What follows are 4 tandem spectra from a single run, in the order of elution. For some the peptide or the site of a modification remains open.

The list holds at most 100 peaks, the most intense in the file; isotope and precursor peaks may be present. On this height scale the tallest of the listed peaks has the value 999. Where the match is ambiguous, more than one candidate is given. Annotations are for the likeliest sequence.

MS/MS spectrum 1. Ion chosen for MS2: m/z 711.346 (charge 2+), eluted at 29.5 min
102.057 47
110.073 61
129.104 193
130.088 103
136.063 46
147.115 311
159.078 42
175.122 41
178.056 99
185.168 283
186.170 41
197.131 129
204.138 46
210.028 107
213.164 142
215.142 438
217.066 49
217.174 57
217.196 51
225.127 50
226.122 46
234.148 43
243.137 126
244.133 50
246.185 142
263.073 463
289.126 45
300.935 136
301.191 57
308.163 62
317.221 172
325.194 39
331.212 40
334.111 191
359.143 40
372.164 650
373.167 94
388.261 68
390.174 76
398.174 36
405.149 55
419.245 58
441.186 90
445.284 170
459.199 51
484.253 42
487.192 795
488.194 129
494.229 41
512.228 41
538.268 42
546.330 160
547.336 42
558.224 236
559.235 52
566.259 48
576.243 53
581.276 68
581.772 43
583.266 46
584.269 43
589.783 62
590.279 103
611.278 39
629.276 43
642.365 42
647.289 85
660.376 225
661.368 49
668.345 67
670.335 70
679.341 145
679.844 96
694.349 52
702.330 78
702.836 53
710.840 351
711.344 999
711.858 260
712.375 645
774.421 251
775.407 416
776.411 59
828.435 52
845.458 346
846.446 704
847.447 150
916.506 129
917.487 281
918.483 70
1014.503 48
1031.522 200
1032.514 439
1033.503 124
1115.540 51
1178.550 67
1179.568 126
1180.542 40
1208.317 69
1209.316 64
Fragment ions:
a1: 102.057
y1-H2O: 129.104
y1-NH3: 130.088
y1: 147.115
TG internal: 159.078
a2: 215.142
b2-H2O: 225.127
b2: 243.137
y2: 246.185
M(+15.99)D internal: 263.073
y3: 317.221
M(+15.99)DA internal: 334.111
b3-H2O: 372.164
b3-H2O M+1: 373.167
y4: 388.261
b3: 390.174
M(+15.99)DAA internal: 405.149
y5: 445.284
b4-H2O: 487.192
b4-H2O M+1: 488.194
y6: 546.330
y6 M+1: 547.336
b5-H2O: 558.224
b5: 576.243
y12-H2O^2: 581.276
y12^2: 590.279
b6-H2O: 629.276
y7-H2O: 642.365
y7: 660.376
parent-CH4SO^2: 679.341
parent-CH4SO^2 M+1: 679.844
parent-H2O^2: 702.330
parent-H2O^2 M+1: 702.836
parent^2: 711.344
y8: 775.407
y8 M+1: 776.411
y9-H2O: 828.435
y9: 846.446
y9 M+1: 847.447
y10: 917.487
y10 M+1: 918.483
y11-H2O: 1014.503
y11: 1032.514
Top candidate: EIM(+15.99)DAAN(+0.98)NTGAAVK
Reliability: 0.90
Other possibilities: nothing close
Calculated mass: 1420.6504 Da | Explained intensity: 62% | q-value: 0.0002

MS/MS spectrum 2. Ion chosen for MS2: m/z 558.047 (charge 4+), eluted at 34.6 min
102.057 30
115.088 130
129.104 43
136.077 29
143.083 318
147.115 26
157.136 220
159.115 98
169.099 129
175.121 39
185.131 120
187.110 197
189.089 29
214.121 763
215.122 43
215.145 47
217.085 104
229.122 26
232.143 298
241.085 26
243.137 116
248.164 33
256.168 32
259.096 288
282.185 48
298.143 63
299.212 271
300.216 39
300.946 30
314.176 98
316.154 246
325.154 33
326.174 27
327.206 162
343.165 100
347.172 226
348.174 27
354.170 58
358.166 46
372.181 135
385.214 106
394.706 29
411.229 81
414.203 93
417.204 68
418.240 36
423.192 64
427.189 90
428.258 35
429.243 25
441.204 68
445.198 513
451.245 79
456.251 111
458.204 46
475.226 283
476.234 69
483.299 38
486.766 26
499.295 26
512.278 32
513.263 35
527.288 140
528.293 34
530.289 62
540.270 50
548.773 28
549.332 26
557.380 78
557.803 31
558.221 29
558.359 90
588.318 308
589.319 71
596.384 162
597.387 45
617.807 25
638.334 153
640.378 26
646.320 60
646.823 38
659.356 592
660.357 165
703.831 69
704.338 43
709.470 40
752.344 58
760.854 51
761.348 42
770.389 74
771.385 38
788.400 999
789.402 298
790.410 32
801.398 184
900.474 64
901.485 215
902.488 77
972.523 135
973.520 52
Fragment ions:
imm E: 102.057
y1-H2O: 129.104
y1: 147.115
y2: 248.164
a3: 299.212
a3 M+1: 300.216
b3: 327.206
b5: 483.299
b6: 596.384
b6 M+1: 597.387
y11^2: 617.807
y12^2: 646.320
y12^2 M+1: 646.823
y13^2: 703.831
y13^2 M+1: 704.338
b7: 709.470
y14-NH3^2: 752.344
y14^2: 760.854
y14^2 M+1: 761.348
Top candidate: KPTVGLLNN(+0.98)GTEENKGNDVTK
Reliability: 0.85
Other possibilities: nothing close
Calculated mass: 2228.1285 Da | Explained intensity: 11%

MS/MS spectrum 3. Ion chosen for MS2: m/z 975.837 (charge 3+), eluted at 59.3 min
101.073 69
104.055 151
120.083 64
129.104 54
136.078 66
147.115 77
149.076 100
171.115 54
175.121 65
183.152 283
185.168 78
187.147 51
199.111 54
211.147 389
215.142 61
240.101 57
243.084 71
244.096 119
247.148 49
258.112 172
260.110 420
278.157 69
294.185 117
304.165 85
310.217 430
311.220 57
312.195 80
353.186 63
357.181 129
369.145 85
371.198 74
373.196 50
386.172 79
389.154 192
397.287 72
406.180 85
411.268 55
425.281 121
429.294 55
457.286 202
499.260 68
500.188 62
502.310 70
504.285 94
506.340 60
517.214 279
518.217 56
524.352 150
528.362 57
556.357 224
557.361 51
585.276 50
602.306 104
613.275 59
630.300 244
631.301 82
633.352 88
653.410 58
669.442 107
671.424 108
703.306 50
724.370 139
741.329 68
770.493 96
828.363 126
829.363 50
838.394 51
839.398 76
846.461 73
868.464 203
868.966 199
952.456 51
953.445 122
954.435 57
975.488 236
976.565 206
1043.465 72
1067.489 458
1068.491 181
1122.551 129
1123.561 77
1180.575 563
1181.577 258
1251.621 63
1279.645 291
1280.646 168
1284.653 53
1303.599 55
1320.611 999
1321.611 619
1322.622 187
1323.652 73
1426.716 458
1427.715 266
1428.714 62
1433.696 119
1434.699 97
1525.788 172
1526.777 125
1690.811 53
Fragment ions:
a1: 101.073
imm M: 104.055
imm F: 120.083
y1-H2O: 129.104
imm Y: 136.078
y1: 147.115
b2: 244.096
b3: 357.181
y4: 502.310
y5: 633.352
b6-NH3: 703.306
y7: 846.461
y10: 1251.621
b12-NH3: 1284.653
b24-H2O^2: 1323.652
y12-NH3: 1433.696
y12-NH3 M+1: 1434.699
Top candidate: QDIYEALGKPSVATQAEFENVMNQIK at M+2
Reliability: 0.55
Other possibilities: nothing close

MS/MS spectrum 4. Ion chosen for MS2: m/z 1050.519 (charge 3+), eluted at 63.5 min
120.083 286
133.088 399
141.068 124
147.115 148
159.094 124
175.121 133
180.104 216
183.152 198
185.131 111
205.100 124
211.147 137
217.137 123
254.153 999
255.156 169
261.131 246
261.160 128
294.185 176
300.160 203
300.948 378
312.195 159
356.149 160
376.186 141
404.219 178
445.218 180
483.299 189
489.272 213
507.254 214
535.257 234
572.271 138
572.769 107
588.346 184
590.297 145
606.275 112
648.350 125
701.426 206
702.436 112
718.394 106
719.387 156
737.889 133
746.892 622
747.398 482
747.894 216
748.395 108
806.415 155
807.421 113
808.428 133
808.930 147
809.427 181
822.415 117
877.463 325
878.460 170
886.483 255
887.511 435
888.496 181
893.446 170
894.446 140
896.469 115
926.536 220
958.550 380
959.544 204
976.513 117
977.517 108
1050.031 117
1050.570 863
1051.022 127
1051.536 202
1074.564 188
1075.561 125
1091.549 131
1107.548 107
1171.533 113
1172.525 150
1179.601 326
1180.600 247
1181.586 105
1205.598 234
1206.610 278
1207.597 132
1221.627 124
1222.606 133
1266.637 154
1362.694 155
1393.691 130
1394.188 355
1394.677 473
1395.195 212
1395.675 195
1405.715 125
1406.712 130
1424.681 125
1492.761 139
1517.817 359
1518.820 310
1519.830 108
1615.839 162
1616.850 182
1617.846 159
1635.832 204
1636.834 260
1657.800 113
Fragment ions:
imm F: 120.083
y1: 175.121
b2: 185.131
y10^2: 590.297
b14^2: 648.350
y7: 896.469
y10: 1179.601
y10 M+1: 1180.600
y11: 1266.637
Top candidate: ALAAGGHVVMLGSMLAGTDESPGEFEIFQGR at M+2
Reliability: 0.40
Other possibilities: nothing close

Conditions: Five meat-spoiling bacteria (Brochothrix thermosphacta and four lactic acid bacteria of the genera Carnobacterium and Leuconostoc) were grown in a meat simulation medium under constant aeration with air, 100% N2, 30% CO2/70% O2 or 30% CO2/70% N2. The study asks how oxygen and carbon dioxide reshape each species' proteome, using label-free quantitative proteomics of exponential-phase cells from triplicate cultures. The proteins were cleaved with trypsin. Tandem mass spectra were obtained on Q Exactive HF-X by means of HCD fragmentation.